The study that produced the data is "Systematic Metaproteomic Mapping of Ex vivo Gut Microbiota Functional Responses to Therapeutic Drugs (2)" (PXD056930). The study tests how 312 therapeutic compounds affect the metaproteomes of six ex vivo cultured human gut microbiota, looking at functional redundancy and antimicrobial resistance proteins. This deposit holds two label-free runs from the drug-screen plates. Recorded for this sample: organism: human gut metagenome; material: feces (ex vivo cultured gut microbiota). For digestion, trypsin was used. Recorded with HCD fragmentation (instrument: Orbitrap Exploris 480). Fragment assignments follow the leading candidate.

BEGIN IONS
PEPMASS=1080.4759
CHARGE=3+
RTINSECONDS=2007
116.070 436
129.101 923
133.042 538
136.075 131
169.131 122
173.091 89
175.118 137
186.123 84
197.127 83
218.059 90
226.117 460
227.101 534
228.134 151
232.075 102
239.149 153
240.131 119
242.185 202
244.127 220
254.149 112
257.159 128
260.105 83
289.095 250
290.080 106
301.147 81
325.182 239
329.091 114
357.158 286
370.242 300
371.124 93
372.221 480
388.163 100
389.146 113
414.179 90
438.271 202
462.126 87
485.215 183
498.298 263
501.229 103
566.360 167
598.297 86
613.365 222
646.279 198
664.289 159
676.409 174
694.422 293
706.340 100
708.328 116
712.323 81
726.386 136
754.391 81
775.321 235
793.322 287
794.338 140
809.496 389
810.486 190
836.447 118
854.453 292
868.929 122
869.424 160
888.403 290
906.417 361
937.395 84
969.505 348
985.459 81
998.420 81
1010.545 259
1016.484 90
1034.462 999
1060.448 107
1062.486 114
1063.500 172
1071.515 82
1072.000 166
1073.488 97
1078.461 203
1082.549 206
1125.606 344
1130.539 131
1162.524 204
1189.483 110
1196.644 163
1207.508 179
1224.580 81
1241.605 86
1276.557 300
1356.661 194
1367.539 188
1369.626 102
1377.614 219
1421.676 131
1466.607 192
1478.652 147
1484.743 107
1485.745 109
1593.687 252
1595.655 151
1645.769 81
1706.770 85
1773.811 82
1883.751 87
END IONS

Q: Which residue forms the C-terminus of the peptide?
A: Proline, i.e. P.

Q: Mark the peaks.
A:
ion	m/z
y1 +P	116.070
y2 +Q	244.127
y3 +K	372.221
y6 +GAI	613.365
y8 +PV	809.496
y9 +C[Carbamidomethyl]	969.505
y11 +GV	1125.606
y12 +A	1196.644
y13 +C[Carbamidomethyl]	1356.661
y15 +GA	1484.743
y17 +EC[Carbamidomethyl]	1773.811
b5	501.229
b6 +Y	664.289
b7 +E	793.322
b8 +I	906.417
b10 +GD	1078.461
b11 +E	1207.508
b12 +C[Carbamidomethyl]	1367.539
b13 +V	1466.607
b14 +E	1595.655
b17 +C[Carbamidomethyl]GA	1883.751
y2-H2O	226.117
y2-NH3	227.101
b6-H2O	646.279
b7-H2O	775.321
b7-H2O²⁺	388.163
b8-H2O	888.403
b10-H2O	1060.448
b11-H2O	1189.483
a2	173.091
internal AGV	228.134
internal PVG	254.149
internal C[Carbamidomethyl]GA	289.095
internal DGK	301.147
internal VC[Carbamidomethyl]P	357.158
internal IKQ	370.242
internal EC[Carbamidomethyl]V	389.146
internal GVC[Carbamidomethyl]P	414.179
internal PVGAI	438.271
internal GDEC[Carbamidomethyl]	462.126
internal PVGAIK	566.360
Imm-C(cam)	133.042
Imm-Y	136.075
y15 M+1	1485.745

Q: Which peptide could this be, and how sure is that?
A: EADGKYEIGDEC[Carbamidomethyl]VEC[Carbamidomethyl]GAC[Carbamidomethyl]AGVC[Carbamidomethyl]PVGAIKQP [very strong, 99%]

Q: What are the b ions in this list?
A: b5, b6, b7, b8, b10, b11, b12, b13, b14 and b17.